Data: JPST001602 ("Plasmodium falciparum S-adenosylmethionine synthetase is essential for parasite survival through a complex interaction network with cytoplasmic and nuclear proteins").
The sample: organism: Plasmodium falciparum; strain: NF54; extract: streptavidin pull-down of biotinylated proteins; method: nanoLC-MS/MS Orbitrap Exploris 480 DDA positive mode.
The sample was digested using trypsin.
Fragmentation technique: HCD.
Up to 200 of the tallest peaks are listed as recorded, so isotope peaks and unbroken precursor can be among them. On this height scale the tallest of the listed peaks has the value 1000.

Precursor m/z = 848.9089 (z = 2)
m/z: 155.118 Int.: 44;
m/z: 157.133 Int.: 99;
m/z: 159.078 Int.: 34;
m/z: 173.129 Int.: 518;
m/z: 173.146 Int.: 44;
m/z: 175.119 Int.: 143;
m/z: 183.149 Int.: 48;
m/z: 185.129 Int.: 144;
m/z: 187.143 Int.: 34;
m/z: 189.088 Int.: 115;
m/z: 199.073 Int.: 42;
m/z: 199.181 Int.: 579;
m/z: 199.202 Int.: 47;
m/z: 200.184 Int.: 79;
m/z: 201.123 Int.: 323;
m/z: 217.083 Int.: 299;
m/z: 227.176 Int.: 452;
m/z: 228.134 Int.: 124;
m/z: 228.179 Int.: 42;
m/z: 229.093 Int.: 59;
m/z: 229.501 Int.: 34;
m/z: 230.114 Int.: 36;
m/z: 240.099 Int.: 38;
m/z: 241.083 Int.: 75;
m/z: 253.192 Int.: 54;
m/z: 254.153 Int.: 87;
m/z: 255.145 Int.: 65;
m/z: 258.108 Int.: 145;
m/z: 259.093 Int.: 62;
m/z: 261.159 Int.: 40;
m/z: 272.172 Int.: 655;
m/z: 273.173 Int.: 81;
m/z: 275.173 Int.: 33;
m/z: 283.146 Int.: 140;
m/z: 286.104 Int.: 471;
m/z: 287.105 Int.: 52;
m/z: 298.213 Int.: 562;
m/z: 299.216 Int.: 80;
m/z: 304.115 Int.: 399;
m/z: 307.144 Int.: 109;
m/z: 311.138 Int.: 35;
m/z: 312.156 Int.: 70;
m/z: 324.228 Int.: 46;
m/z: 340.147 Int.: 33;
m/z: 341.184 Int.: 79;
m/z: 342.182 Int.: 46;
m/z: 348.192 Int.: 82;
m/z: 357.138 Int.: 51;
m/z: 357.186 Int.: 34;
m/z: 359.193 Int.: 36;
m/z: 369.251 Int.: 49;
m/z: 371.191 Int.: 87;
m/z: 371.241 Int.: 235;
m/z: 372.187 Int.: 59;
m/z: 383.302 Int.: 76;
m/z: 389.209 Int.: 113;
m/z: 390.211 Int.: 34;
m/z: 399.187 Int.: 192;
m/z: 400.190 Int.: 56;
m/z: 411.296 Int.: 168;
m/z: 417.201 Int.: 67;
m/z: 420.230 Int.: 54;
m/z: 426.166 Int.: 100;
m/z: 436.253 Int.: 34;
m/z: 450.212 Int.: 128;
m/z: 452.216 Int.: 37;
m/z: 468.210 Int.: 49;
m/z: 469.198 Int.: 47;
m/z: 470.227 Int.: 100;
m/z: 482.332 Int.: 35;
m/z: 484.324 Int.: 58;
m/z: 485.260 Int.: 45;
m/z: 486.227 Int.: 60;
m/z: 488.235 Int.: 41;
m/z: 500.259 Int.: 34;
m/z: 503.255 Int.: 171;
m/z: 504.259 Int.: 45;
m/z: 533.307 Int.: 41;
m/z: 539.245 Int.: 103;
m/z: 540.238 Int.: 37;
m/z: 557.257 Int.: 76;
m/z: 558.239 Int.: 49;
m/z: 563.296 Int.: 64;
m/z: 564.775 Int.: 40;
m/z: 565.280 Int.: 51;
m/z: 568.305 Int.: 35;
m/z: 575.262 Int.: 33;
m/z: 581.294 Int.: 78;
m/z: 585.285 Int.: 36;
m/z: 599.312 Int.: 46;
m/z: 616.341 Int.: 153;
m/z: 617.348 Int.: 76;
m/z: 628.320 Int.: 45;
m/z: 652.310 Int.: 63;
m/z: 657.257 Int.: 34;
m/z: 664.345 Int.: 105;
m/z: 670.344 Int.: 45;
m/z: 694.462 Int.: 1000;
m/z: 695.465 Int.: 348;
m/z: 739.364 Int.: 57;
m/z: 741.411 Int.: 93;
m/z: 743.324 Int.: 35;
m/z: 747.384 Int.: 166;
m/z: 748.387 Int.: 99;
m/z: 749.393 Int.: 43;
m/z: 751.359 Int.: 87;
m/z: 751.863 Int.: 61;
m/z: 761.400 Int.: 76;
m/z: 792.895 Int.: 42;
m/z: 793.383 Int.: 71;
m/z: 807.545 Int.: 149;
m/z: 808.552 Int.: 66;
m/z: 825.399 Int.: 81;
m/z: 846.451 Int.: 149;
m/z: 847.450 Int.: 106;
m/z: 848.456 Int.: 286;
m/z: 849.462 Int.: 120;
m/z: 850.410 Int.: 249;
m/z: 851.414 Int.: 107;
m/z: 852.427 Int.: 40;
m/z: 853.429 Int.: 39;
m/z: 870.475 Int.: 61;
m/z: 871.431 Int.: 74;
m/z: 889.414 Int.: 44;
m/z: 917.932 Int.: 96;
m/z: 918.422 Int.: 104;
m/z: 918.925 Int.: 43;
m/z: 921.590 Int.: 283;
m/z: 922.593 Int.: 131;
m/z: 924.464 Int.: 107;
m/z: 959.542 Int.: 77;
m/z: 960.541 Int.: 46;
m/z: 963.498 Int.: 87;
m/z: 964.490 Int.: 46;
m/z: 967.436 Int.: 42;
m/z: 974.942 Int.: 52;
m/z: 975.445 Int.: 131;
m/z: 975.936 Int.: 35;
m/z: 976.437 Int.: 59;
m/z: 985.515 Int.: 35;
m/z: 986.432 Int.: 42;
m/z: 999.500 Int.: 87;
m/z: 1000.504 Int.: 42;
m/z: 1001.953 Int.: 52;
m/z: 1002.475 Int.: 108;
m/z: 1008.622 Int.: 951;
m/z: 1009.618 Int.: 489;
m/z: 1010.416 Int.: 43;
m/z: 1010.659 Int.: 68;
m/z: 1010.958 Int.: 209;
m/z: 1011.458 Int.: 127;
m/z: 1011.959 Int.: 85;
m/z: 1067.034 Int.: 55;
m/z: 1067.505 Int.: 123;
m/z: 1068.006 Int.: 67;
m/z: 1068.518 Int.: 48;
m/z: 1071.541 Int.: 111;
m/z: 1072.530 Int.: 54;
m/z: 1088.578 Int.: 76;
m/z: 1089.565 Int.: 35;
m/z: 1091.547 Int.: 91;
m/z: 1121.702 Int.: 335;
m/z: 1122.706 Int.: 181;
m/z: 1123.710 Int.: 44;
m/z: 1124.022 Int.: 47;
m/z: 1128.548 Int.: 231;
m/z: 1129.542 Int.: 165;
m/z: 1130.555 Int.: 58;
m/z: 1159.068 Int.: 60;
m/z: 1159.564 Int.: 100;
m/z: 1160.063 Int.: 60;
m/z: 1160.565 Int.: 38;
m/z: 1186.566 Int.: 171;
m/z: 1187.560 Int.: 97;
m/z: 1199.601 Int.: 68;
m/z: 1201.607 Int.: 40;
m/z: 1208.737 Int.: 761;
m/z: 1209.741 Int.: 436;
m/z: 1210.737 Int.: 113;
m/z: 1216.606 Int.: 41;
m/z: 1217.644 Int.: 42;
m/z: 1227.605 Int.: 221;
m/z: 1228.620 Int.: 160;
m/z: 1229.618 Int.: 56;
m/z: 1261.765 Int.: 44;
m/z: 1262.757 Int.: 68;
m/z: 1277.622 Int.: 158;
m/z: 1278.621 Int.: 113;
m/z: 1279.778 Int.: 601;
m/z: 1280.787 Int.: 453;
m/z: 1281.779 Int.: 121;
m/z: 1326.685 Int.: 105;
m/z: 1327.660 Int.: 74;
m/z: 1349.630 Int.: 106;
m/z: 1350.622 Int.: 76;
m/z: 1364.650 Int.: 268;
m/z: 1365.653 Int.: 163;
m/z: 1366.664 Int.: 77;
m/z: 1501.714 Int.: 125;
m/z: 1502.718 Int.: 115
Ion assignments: 173.129 (a2+); 201.123 (b2+); 1186.566 (y9+); 1071.541 (y8+); 307.144 (y2+); 924.464 (y7+); 1349.630 (y10+); 918.422 (b7-H2O+); 1187.560 (y9+ isotope); 348.192 (b3+); 761.400 (y6+); 1350.622 (y10+ isotope); 420.230 (y3+); 533.307 (y4+)
Ranking:
#1 SLFYDFYNNLLC(cam)K	fairly confident
Modifications: carbamidomethylation on C12; Elemental formula: C80H113N17O22S; Observed mass: 1695.803 Da; Stretches of unproven order: S1-L2, C12-K13
Probably co-isolated: SESIASLSNIPLLVPR/2 at m/z 848.49, with 175.119 (y1+); 217.083 (b2+); 272.172 (y2+); 304.115 (b3+); 371.241 (y3+); 417.201 (b4+); 484.324 (y4+); 488.235 (b5+); 694.462 (y6+); 807.545 (y7+); 921.590 (y8+); 1008.622 (y9+); 1121.702 (y10+); 1208.737 (y11+); 1279.778 (y12+)